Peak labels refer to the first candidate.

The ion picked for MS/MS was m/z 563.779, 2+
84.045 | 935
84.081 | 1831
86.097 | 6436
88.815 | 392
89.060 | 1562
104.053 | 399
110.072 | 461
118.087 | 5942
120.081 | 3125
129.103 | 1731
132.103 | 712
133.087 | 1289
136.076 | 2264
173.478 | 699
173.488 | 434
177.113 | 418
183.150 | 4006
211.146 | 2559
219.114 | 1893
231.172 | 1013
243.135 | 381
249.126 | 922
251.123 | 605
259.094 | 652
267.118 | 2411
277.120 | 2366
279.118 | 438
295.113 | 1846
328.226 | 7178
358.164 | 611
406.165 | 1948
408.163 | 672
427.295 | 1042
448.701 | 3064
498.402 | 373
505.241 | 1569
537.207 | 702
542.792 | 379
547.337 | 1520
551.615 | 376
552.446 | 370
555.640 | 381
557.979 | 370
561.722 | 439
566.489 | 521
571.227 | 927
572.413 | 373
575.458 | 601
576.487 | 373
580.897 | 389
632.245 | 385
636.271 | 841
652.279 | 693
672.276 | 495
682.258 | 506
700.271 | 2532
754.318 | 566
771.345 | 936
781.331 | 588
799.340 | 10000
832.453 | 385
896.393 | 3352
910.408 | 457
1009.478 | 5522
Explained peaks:
| m/z | ion |
|---|---|
| 118.087 | y1 +V |
| 231.172 | y2 +I |
| 328.226 | y3 +P |
| 427.295 | y4 +V |
| 832.453 | y7 +FEE |
| 295.113 | b2 +YM |
| 571.227 | b4 +FE |
| 700.271 | b5 +E |
| 799.340 | b6 +V |
| 896.393 | b7 +P |
| 1009.478 | b8 +I |
| 682.258 | b5-H2O |
| 781.331 | b6-H2O |
| 267.118 | a2 |
| 672.276 | a5 |
| 771.345 | a6 |
| 183.150 | int. PI-CO |
| 211.146 | int. PI |
| 249.126 | int. FE-CO |
| 251.123 | int. MF-CO |
| 259.094 | int. EE |
| 277.120 | int. FE |
| 279.118 | int. MF |
| 358.164 | int. EEV |
| 406.165 | int. FEE |
| 408.163 | int. MFE |
| 537.207 | int. MFEE |
| 84.045 | immonium E-H2O |
| 86.097 | immonium L/I |
| 104.053 | immonium M |
| 120.081 | immonium F |
| 136.076 | immonium Y |
Leading candidate: YMFEEVPIV [99%]
PTMs: none | Molecular formula: C54H79N9O15S | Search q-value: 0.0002 | Organism: Homo sapiens

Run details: Species: Homo sapiens. Sample details: run type: fraction series; strain: SK-N-MC expressing HLA-A*02:01; material: cells; health: Ewing sarcoma; treatment: interferon gamma; dose: 100 IU/mL; time: 24 h; extract: HLA class I peptides (bb7.2 immunoprecipitation); fraction: 3. No digest: the peptides were measured without adding a protease. Note that the data were acquired on Orbitrap Fusion with HCD fragmentation.